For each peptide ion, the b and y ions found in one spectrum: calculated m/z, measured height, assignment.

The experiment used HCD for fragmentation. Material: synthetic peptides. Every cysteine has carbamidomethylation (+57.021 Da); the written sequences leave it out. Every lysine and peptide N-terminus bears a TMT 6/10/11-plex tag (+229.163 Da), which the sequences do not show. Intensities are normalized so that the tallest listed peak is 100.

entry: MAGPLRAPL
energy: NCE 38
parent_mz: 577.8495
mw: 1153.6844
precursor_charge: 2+
peaks:
  132.102: 1  # y1
  229.155: 76  # y2
  300.192: 10  # y3
  361.211: 37  # b1
  397.748: 1  # y8++
  428.257: 100  # b6++
  432.248: 24  # b2
  456.293: 6  # y4
  463.776: 22  # b7++
  489.269: 56  # b3
  512.302: 6  # b8++
  586.322: 3  # b4
  666.430: 8  # y6
  699.406: 21  # b5
  723.451: 20  # y7
  794.488: 38  # y8
  855.507: 3  # b6
  926.544: 11  # b7

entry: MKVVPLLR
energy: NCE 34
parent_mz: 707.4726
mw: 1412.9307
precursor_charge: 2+
peaks:
  175.119: 96  # y1
  288.203: 8  # y2
  361.211: 13  # b1
  401.287: 2  # y3
  458.806: 100  # b4++
  498.340: 35  # y4
  507.333: 11  # b5++
  527.371: 7  # y7++
  563.875: 49  # b6++
  597.408: 11  # y5
  620.417: 17  # b7++
  696.477: 10  # y6
  718.469: 33  # b2
  817.537: 44  # b3
  916.605: 54  # b4
  1053.735: 12  # y7
  1126.742: 17  # b6

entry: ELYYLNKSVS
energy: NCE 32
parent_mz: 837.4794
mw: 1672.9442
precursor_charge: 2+
peaks:
  359.213: 53  # b1
  472.297: 52  # b2
  635.360: 58  # b3
  649.408: 18  # y4
  691.908: 55  # b7++
  735.424: 100  # b8++
  763.451: 41  # y5
  784.958: 99  # b9++
  798.424: 48  # b4
  876.535: 38  # y6
  911.508: 36  # b5
  1025.551: 19  # b6
  1039.599: 46  # y7
  1202.662: 44  # y8
  1315.746: 39  # y9
  1382.808: 2  # b7